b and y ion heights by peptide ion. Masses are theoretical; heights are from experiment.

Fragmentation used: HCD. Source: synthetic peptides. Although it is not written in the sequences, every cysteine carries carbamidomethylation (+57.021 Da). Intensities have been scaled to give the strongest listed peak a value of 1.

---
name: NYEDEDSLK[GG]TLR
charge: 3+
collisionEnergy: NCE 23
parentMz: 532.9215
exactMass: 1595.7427
mz: [175.119, 278.114, 288.203, 316.198, 372.740, 389.251, 407.156, 416.256, 473.769, 538.291, 595.804, 631.389, 660.326, 741.857, 744.473, 766.253, 831.505, 853.285, 946.532, 1075.574]
intensity: [0.060, 0.240, 0.050, 0.170, 0.070, 0.290, 0.050, 0.110, 0.060, 0.090, 0.440, 0.200, 1.000, 0.220, 0.040, 0.030, 0.040, 0.030, 0.030, 0.010]
ion: ["y1", "b2", "y2", "y4 2+", "y5 2+", "y3", "b3", "y6 2+", "y7 2+", "y8 2+", "y9 2+", "y4", "y10 2+", "y11 2+", "y5", "b6", "y6", "b7", "y7", "y8"]

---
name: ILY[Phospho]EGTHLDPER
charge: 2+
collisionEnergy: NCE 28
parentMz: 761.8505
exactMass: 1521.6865
mz: [175.119, 227.175, 401.214, 470.205, 516.241, 599.248, 629.325, 648.766, 705.308, 766.384, 867.432, 894.376, 924.453, 1007.460, 1053.496, 1122.487, 1296.526]
intensity: [0.140, 0.110, 1.000, 0.190, 0.150, 0.040, 0.110, 0.320, 0.340, 0.130, 0.030, 0.150, 0.260, 0.110, 0.160, 0.690, 0.270]
ion: ["y1", "b2", "y3", "b3", "y4", "b4", "y5", "y10 2+", "y11 2+", "y6", "y7", "b7", "y8", "b8", "y9", "b9", "y10"]

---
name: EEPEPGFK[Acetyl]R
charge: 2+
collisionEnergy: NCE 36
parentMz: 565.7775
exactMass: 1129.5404
mz: [175.119, 259.092, 323.687, 345.224, 436.735, 492.293, 549.314, 646.367, 775.410, 872.462]
intensity: [0.050, 0.040, 0.370, 0.030, 0.020, 0.030, 0.130, 1.000, 0.060, 0.240]
ion: ["y1", "b2", "y5 2+", "y2", "y7 2+", "y3", "y4", "y5", "y6", "y7"]

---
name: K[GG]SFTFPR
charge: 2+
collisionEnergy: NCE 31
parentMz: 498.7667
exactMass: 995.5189
mz: [175.119, 272.172, 330.177, 419.240, 477.246, 520.288, 578.293, 667.356, 725.362, 754.388]
intensity: [0.080, 0.350, 0.090, 0.220, 0.080, 0.420, 0.030, 0.960, 0.040, 1.000]
ion: ["y1", "y2", "b2", "y3", "b3", "y4", "b4", "y5", "b5", "y6"]

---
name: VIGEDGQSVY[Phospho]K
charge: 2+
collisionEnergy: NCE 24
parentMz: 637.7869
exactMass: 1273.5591
mz: [147.113, 213.160, 270.181, 390.142, 399.224, 489.211, 514.251, 531.711, 576.243, 588.253, 699.331, 761.323, 876.350, 885.431, 1005.392, 1062.414, 1128.461, 1175.498]
intensity: [0.030, 0.330, 0.040, 0.070, 0.040, 0.020, 0.030, 0.130, 0.070, 0.230, 0.010, 0.100, 0.160, 0.010, 0.040, 1.000, 0.010, 0.030]
ion: ["y1", "b2", "b3", "y2", "b4", "y3", "b5", "y9 2+", "y4", "y10 2+", "b7", "y6", "y7", "b9", "y8", "y9", "b10", "y10"]

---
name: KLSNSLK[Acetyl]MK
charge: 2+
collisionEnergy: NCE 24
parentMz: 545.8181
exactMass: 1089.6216
mz: [147.113, 242.186, 278.153, 407.245, 448.259, 643.377, 648.375, 762.418, 813.483, 849.450, 944.523, 962.534]
intensity: [0.160, 0.160, 0.110, 0.020, 0.030, 0.030, 0.090, 0.100, 0.140, 1.000, 0.190, 0.710]
ion: ["y1", "b2", "y2", "b7 2+", "y3", "b6", "y5", "y6", "b7", "y7", "b8", "y8"]

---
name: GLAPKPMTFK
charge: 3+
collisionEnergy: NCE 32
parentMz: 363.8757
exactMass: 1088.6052
mz: [147.113, 171.113, 242.150, 294.181, 312.165, 376.212, 395.229, 424.739, 460.257, 526.269, 623.322, 751.417, 848.470]
intensity: [0.280, 0.380, 0.020, 0.200, 0.020, 0.040, 0.270, 0.120, 0.060, 0.090, 1.000, 0.150, 0.050]
ion: ["y1", "b2", "b3", "y2", "y5 2+", "y6 2+", "y3", "y7 2+", "y8 2+", "y4", "y5", "y6", "y7"]

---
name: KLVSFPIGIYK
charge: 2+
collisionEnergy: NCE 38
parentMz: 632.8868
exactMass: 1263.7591
mz: [147.113, 242.186, 310.176, 336.708, 341.255, 423.260, 428.287, 480.282, 575.355, 593.366, 672.408, 690.419, 837.487, 842.513, 924.519, 955.598, 1023.587, 1136.671]
intensity: [0.486, 0.257, 0.971, 0.029, 0.229, 0.143, 0.057, 0.771, 0.229, 0.086, 0.086, 1.000, 0.200, 0.143, 0.257, 0.057, 0.286, 0.114]
ion: ["y1", "b2", "y2", "b6 2+", "b3", "y3", "b4", "y4", "b5", "y5", "b6", "y6", "y7", "b8", "y8", "b9", "y9", "y10"]

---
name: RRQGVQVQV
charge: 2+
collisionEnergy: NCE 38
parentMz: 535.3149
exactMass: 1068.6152
mz: [118.086, 246.145, 299.183, 313.210, 363.212, 412.746, 476.775, 597.358, 725.417, 824.485, 913.521]
intensity: [0.100, 0.300, 0.150, 0.100, 1.000, 0.400, 0.500, 0.150, 0.150, 0.100, 0.050]
ion: ["y1", "y2", "b5 2+", "b2", "b6 2+", "b7 2+", "b8 2+", "b5", "b6", "b7", "y8"]

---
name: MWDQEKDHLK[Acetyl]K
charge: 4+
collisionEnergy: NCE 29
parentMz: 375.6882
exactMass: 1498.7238
mz: [147.113, 215.655, 284.184, 317.218, 318.127, 341.698, 394.875, 405.745, 430.302, 433.154, 456.902, 470.267, 534.296, 567.361, 591.809, 682.388, 810.483, 939.526]
intensity: [0.410, 0.060, 0.280, 1.000, 0.030, 0.190, 0.130, 0.150, 0.530, 0.020, 0.050, 0.220, 0.160, 0.320, 0.770, 0.340, 0.130, 0.130]
ion: ["y1", "y3 2+", "y4 2+", "y2", "b2", "y5 2+", "y9 3+", "y6 2+", "y3", "b3", "y10 3+", "y7 2+", "y8 2+", "y4", "y9 2+", "y5", "y6", "y7"]